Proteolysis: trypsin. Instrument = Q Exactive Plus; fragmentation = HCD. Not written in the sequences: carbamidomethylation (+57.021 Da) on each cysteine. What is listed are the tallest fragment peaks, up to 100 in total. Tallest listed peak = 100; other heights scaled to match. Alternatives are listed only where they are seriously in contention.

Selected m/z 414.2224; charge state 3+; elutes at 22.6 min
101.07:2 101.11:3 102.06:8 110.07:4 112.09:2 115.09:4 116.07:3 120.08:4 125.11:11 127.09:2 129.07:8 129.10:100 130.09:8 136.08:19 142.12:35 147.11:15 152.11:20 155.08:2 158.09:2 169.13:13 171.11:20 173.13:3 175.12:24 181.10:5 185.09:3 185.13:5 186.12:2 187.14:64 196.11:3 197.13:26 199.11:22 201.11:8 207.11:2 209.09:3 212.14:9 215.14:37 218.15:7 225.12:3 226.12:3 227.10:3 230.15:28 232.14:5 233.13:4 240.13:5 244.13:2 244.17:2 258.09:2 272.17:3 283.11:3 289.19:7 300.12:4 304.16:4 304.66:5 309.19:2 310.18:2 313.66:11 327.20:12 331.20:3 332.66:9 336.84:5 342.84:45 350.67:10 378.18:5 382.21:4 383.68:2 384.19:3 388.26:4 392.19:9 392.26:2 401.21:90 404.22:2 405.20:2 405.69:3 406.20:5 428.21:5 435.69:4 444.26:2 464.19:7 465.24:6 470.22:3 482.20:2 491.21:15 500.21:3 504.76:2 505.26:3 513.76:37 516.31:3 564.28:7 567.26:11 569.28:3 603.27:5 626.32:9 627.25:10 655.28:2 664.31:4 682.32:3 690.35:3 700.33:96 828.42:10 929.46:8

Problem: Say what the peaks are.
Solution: 700.33 is y(6); 401.21 is y(3); 187.14 is a(2); 342.84 is y(9)³⁺; 513.76 is y(9)²⁺; 215.14 is b(2); 230.15 is internal TK; 197.13 is b(2)-H2O; 175.12 is y(1); 199.11 is internal TP; 171.11 is internal TP-CO; 327.20 is internal PTK; 350.67 is y(6)²⁺; 828.42 is y(7); 626.32 is internal PTKPSD; 212.14 is internal TK-H2O; 102.06 is immonium E; 201.11 is y(3)²⁺; 929.46 is y(8); 465.24 is y(8)²⁺; 181.10 is internal TP-H2O; 603.27 is y(5); 406.20 is y(7)-NH3²⁺; 428.21 is internal KPSD; 304.16 is y(2); 300.12 is internal PSD; 384.19 is y(3)-NH3; 101.11 is immonium K; 209.09 is internal PE-H2O; 227.10 is internal PE; 682.32 is y(6)-H2O; 185.09 is internal PS; 504.76 is y(9)-H2O²⁺; 112.09 is immonium R-NH3; 158.09 is y(1)-NH3; 309.19 is internal PTK-H2O

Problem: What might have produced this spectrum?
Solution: LTPTKPSDPER
Conf.: 99%